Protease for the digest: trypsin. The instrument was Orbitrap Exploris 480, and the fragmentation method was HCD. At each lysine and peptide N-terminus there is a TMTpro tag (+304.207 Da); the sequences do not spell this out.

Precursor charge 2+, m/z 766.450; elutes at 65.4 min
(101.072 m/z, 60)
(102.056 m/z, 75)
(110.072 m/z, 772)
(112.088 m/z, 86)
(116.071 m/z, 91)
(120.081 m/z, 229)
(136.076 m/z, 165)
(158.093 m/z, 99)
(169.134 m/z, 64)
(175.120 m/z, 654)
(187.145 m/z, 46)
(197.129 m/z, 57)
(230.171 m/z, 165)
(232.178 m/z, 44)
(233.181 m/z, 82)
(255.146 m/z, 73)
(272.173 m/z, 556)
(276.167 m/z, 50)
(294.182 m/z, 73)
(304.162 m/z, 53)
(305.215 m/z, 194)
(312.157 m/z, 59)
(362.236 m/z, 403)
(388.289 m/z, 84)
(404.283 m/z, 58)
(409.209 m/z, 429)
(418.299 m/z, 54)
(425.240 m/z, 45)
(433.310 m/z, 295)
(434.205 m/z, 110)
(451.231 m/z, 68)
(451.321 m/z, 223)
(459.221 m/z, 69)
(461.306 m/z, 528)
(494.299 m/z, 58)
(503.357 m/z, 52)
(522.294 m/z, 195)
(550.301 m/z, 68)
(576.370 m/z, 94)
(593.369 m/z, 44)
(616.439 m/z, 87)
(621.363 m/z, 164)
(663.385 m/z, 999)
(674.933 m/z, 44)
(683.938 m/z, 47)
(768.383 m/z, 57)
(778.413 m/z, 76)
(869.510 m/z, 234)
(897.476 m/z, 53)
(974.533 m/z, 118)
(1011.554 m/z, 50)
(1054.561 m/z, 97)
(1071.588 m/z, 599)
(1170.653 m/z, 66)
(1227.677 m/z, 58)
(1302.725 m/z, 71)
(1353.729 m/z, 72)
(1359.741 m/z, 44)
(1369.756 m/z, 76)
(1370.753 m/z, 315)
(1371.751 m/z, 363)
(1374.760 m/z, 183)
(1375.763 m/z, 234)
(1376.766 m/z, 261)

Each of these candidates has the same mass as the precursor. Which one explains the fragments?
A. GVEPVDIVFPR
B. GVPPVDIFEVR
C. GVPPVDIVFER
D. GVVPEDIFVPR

Answer: C (GVPPVDIVFER). b and y ions with a match: 6 for A, 10 for B, 12 for C and 6 for D.

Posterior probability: 0.99
Marked peaks: [(102.056, "immonium E"), (112.088, "immonium R-NH3"), (120.081, "immonium F"), (158.093, "y1-NH3"), (169.134, "internal VP-CO"), (175.120, "y1"), (197.129, "internal VP"), (294.182, "internal VPP"), (304.162, "y2"), (305.215, "intact tag"), (312.157, "internal PVD"), (362.236, "b1"), (409.209, "internal PPVD"), (425.240, "internal PVDI"), (433.310, "a2"), (434.205, "y3-NH3"), (451.231, "y3"), (461.306, "b2"), (522.294, "internal PPVDI"), (550.301, "y4"), (621.363, "internal PPVDIV"), (663.385, "y5"), (778.413, "y6"), (869.510, "b6"), (974.533, "y8"), (1054.561, "y9-NH3"), (1071.588, "y9"), (1170.653, "y10")]